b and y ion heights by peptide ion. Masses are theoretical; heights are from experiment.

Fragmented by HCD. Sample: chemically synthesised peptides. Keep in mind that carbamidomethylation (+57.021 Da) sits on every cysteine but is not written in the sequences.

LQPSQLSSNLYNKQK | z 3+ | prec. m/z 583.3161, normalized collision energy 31
147.113 : 3 y1
242.150 : 33 b2
275.171 : 4 y2
403.266 : 4 y3
426.235 : 7 b4
517.309 : 6 y4
541.285 : 3 y9²⁺
597.828 : 3 y10²⁺
661.857 : 7 y11²⁺
680.373 : 10 y5
705.373 : 14 y12²⁺
753.899 : 100 y13²⁺
754.409 : 70 b7
793.457 : 4 y6
907.500 : 4 y7
994.532 : 9 y8
1081.564 : 22 y9
1194.648 : 9 y10

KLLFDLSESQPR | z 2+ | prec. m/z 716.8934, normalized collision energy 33
175.119 : 38 y1
242.186 : 18 b2
272.172 : 73 y2
355.270 : 21 b3
487.262 : 26 y4
502.339 : 9 b4
616.305 : 14 y5
617.366 : 13 b5
652.846 : 6 y11²⁺
703.337 : 47 y6
730.450 : 6 b6
816.421 : 64 y7
931.448 : 68 y8
1078.516 : 95 y9
1191.600 : 100 y10
1304.684 : 47 y11

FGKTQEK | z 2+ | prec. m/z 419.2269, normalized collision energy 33
147.113 : 54 y1
205.097 : 10 b2
276.155 : 19 y2
317.182 : 8 y5²⁺
333.192 : 4 b3
345.693 : 31 y6²⁺
404.214 : 9 y3
434.240 : 5 b4
505.262 : 77 y4
633.357 : 24 y5
690.378 : 100 y6